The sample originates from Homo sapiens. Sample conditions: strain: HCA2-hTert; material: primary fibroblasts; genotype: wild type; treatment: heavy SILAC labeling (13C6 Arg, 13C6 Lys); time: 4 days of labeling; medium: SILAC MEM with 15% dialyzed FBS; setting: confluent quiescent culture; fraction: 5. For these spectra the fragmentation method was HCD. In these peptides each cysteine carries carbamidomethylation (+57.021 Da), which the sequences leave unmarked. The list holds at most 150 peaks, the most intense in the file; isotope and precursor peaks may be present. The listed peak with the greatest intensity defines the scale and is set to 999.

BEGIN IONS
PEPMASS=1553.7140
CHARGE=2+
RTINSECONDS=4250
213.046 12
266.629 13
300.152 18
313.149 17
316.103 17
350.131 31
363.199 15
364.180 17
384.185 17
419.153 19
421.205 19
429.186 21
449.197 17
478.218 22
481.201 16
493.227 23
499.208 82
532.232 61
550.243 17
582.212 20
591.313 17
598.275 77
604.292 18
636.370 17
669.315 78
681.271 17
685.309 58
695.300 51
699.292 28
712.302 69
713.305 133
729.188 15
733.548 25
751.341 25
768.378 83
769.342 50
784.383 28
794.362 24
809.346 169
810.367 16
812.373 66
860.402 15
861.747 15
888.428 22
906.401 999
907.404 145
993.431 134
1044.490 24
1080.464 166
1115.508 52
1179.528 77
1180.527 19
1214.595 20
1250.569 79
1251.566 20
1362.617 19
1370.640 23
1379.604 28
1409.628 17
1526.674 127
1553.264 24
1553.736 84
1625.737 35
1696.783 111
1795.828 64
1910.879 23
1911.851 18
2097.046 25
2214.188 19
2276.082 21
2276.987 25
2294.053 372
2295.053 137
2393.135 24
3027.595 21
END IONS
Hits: {"SYIEGYVPSQADVAVFEAVSSPPPADLCH at M+1": "90%"}
PTMs: only the fixed ones
Elemental formula: C139H205N33O46S
Matched intensity: 80%
Neutral mass: 3105.413 Da (M+1 peak)
Stretches of unproven order: S1-I3, P8-A11, P24-D26, C28-H29
Annotated peaks:
906.401,y8
2294.053,y22
809.346,y7
1080.464,y10
907.404,y8 M+1
2295.053,y22 M+1
993.431,y9
713.305,b6
1526.674,y14
1696.783,y16
499.208,int. PSQAD
1250.569,y12
598.275,int. PSQADV
1179.528,y11
712.302,y6
812.373,b7
1795.828,y17
532.232,b5-18
685.309,a6
695.300,b6-18
1625.737,y15
350.131,int. EGY
1379.604,y13
2276.987,y22-17
2393.135,y23
794.362,b7-18
1910.879,y18
493.227,b4
429.186,y3
1251.566,y12 M+1
1180.527,y11 M+1
1362.617,y26-18^2+
300.152,int. IEG
384.185,int. PSQA
1409.628,b13
316.103,y2
550.243,b5
364.180,b3
449.197,int. EGYV
313.149,int. PSQ
363.199,int. PPPA